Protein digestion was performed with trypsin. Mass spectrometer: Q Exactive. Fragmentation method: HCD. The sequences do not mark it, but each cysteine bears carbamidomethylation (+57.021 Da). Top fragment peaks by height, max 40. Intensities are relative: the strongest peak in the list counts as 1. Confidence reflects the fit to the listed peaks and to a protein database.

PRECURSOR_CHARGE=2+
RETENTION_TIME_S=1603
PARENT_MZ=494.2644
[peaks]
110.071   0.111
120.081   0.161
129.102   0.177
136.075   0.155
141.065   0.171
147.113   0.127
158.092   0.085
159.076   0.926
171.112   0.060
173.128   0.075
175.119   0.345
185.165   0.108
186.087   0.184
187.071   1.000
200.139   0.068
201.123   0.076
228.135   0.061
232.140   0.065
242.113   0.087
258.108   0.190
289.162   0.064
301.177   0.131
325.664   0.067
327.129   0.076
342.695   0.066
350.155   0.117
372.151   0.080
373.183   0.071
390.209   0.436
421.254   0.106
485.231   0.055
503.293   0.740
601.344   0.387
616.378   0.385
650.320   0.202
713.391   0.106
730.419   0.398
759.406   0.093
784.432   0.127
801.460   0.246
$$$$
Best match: DAANLLTNR, 99%
Formula: C40H70N14O15
Theoretical neutral mass: 986.5145 Da
Precursor mass error: -0.3 ppm
Explained intensity: 68%
Bonds covered: 7 of 8
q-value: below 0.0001
Precursor neutral mass: 986.514 Da
Identified fragments: y1-NH3 (158.092); a2 (159.076); y1 (175.119); AN internal (186.087); b2 (187.071); NL-CO internal (200.139); NL internal (228.135); b3 (258.108); y2 (289.162); b4 (372.151); y3-NH3 (373.183); y3 (390.209); b5 (485.231); y4 (503.293); y5 (616.378); y6-NH3 (713.391); y6 (730.419); y7-NH3 (784.432); y7 (801.460)